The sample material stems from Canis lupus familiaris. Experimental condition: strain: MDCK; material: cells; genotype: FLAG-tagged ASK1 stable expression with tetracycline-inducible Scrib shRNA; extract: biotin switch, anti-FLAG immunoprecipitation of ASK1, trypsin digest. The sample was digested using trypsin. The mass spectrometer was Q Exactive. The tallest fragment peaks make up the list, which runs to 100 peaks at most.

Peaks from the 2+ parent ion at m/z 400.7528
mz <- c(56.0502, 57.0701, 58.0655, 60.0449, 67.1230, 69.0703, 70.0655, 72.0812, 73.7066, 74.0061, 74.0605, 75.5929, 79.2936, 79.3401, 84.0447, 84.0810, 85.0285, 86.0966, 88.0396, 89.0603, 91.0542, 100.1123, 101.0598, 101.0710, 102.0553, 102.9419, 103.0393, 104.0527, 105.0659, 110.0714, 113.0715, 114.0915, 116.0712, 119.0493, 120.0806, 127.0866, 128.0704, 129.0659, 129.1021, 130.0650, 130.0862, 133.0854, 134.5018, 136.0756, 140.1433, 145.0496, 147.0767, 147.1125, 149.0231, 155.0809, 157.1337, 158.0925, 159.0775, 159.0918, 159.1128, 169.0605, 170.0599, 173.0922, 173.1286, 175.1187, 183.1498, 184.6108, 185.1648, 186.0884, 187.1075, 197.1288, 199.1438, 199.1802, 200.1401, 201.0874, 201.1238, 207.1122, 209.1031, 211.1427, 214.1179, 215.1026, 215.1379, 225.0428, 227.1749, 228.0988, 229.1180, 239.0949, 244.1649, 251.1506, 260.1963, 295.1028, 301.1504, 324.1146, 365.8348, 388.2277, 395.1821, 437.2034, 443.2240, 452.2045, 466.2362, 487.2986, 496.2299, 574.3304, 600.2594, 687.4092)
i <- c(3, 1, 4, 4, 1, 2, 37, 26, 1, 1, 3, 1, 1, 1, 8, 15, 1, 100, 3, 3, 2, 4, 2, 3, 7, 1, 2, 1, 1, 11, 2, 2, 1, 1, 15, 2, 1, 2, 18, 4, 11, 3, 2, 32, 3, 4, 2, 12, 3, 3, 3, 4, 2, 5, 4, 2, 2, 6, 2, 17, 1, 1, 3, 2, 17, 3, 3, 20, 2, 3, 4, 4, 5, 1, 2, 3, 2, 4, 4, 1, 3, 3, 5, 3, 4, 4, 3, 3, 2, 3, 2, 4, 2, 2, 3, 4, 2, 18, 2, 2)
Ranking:
- LLSVNVR: 95%
Mods: none | Formula: C35H65N11O10 | Theoretical neutral mass: 799.4916 Da | Mass error: -0.7 ppm | Explained intensity: 35% | Cleavages seen: 5 of 6 | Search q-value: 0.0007 | From protein: Bifunctional glutamate/proline--tRNA ligase (EPRS1, A0A8P0SFT2) | Protein positions: 1331-1337 | Species: Canis lupus | Neutral mass: 799.491 Da
Ion assignments: 175.12 y1, 388.23 y3, 487.30 y4, 574.33 y5, 687.41 y6, 227.17 b2, 158.09 y1-NH3, 199.18 a2, 301.15 internal SVN, 60.04 immonium S, 72.08 immonium V, 86.10 immonium L/I